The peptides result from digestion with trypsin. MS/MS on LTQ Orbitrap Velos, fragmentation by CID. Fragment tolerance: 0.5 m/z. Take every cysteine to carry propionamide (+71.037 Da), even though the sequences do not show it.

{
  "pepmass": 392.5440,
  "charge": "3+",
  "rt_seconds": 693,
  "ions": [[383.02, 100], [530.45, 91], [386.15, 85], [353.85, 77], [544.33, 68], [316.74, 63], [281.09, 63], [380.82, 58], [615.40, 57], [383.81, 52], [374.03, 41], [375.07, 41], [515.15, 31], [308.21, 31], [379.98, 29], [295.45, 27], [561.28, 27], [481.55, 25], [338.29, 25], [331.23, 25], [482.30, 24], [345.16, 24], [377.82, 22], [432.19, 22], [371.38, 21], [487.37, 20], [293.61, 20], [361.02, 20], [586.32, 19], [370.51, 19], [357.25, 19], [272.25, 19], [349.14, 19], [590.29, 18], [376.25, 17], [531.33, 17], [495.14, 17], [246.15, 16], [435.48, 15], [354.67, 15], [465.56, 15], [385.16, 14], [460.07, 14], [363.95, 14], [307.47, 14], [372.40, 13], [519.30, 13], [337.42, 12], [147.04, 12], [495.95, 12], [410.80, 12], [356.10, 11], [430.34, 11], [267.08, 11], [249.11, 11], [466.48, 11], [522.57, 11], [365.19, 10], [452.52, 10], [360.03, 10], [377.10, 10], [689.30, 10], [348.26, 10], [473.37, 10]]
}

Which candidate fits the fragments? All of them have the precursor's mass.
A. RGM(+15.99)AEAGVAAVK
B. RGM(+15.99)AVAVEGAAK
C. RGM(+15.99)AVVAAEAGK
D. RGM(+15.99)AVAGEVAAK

RGM(+15.99)AEAGVAAVK, candidate A. Tally of matched b and y ions: 19 for A, 7 for B, 7 for C and 7 for D.

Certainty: 99%
Fragment annotation: y1 (147.04); y2 (246.15); b5^2 (281.09); y7^2 (308.21); b6^2 (316.74); b7^2 (345.16); b9^2 (430.34); b4 (432.19); y5 (487.37); b11^2 (515.15); y6 (544.33); b5 (561.28); y7 (615.40); b7 (689.30)